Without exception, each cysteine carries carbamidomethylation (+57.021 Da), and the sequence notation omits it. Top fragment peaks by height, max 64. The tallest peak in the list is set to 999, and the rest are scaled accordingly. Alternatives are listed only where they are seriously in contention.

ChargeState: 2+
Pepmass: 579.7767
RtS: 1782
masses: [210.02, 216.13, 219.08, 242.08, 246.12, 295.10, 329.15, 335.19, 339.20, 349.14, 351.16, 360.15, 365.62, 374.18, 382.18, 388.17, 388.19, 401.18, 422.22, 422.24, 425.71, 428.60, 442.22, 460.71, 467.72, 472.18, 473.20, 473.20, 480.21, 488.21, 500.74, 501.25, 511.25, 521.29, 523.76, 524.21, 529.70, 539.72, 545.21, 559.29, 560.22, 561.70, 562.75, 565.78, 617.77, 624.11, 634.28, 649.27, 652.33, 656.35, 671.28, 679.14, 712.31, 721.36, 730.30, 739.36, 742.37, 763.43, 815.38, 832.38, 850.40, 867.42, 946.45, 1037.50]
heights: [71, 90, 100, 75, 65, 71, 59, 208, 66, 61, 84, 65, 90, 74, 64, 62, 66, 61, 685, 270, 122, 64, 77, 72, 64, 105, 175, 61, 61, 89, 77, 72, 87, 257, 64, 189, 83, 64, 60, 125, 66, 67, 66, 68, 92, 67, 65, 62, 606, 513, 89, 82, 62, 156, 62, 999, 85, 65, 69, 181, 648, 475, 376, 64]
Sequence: SGFQSMVSTSK (prob. 99%)
Mods: none | Theoretical neutral mass: 1157.5387 Da | Mass error: +0.1 ppm | Bonds covered: 6 of 10 | Measured neutral mass: 1157.539 Da | Order not shown by the fragments: S1-F3, T9-K11
Identified fragments: y_2-18 = 216.13, int. SM = 219.08, y_3 = 335.19, y_4 = 422.22, y_5 = 521.29, y_6 = 652.33, y_7-18 = 721.36, y_7 = 739.36, y_8-17 = 850.40, y_8 = 867.42

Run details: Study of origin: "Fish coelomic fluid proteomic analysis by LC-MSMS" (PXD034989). The enzyme used for digestion was trypsin. Recorded on timsTOF Pro.